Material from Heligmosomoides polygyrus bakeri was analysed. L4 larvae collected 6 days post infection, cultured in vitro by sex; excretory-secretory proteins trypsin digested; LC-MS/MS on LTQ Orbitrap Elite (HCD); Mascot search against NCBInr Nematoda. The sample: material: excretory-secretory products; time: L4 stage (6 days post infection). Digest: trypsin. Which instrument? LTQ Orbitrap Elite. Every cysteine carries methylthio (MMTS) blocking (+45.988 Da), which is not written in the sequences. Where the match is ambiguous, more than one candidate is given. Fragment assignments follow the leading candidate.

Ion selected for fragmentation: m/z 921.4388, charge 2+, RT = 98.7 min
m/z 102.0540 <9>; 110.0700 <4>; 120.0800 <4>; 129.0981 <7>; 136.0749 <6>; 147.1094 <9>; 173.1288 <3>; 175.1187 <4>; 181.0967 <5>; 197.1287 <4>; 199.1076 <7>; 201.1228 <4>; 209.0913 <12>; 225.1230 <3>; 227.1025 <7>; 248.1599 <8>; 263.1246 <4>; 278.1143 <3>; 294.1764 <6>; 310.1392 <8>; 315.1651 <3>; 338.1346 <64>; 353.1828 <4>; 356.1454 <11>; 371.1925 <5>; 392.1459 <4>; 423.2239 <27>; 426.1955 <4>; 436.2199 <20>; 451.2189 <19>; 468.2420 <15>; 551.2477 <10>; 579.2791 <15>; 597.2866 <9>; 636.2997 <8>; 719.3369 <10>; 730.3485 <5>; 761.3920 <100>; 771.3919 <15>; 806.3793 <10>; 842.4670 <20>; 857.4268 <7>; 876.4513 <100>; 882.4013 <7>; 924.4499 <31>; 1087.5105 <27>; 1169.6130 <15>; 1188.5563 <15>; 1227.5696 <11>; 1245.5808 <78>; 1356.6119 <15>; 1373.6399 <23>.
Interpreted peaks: 248.1599 y2 | 436.2199 y4 | 551.2477 y5 | 761.3920 y7 | 924.4499 y8 | 1087.5105 y9 | 1188.5563 y10 | 1245.5808 y11 | 1373.6399 y12 | 227.1025 b2 | 356.1454 b3 | 597.2866 b5 | 1227.5696 y11-H2O | 1356.6119 y12-NH3 | 209.0913 b2-H2O | 338.1346 b3-H2O | 451.2189 b4-H2O | 579.2791 b5-H2O | 636.2997 b6-H2O | 102.0540 a1 | 199.1076 a2 | 353.1828 int. ELQ-H2O | 371.1925 int. ELQ | 468.2420 int. PELQ | 136.0749 Y immonium
Proposed peptide: EPELQGTYYPLDGMTK 0.99
Elemental formula: C82H124N18O28S; Calculated monoisotopic mass: 1840.8553 Da; Precursor mass error: +4.2 ppm; Backbone bonds with an ion: 11 of 15; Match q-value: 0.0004; Protein match: arginine kinase (HPBE_LOCUS20030, A0A183GCV2); Organism: Heligmosomoides polygyrus; Measured neutral mass: 1840.863 Da; Order taken from the database: E1-P2, P10-L11, G13-M14, T15-K16